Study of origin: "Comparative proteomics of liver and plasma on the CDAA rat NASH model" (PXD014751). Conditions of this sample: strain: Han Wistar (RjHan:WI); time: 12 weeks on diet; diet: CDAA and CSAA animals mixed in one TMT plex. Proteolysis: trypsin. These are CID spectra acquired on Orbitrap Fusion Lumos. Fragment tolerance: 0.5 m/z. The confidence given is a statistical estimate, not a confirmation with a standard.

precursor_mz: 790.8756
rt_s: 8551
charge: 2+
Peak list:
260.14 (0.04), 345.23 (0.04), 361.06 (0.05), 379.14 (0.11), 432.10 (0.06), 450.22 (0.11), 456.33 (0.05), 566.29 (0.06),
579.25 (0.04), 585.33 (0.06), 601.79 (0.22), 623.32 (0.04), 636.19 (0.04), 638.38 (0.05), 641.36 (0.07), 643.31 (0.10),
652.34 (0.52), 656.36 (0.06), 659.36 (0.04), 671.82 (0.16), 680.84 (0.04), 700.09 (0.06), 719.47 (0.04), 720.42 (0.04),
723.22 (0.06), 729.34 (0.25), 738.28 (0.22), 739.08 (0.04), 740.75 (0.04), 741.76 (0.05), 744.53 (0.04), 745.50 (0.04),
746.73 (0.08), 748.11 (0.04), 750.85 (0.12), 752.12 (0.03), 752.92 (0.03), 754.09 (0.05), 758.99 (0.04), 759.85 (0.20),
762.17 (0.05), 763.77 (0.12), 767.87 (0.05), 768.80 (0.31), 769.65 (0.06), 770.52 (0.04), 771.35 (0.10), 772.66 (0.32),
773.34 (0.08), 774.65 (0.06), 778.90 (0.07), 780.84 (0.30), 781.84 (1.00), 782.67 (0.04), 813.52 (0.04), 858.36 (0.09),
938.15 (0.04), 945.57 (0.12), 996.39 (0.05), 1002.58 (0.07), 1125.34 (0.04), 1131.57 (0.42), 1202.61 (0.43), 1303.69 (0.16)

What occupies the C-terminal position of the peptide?
Serine, S.

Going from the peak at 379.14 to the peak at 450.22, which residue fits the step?
The gap equals 71.08 and corresponds to alanine (A), which has a residue mass of 71.04.

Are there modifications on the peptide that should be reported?
Yes. On the peptide: a TMT 6/10/11-plex tag on the N-terminus.

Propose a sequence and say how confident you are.
(+229.16)-LLEADSSGEATGDS - 99%

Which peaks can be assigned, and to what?
y3-H2O+ (260.14), y4-H2O+ (361.06), y4+ (379.14), y5-H2O+ (432.10), y5+ (450.22), b2+ (456.33), y6+ (579.25), b3+ (585.33), y7+ (636.19), b4-H2O+ (638.38), b4+ (656.36), y8+ (723.22), b5+ (771.35), precursor-H2O++ (781.84), b6+ (858.36), b7+ (945.57), y11+ (996.39), b8+ (1002.58), y12+ (1125.34), b9+ (1131.57), b10+ (1202.61), b11+ (1303.69)

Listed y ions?
y4, y5, y6, y7, y8, y11 and y12.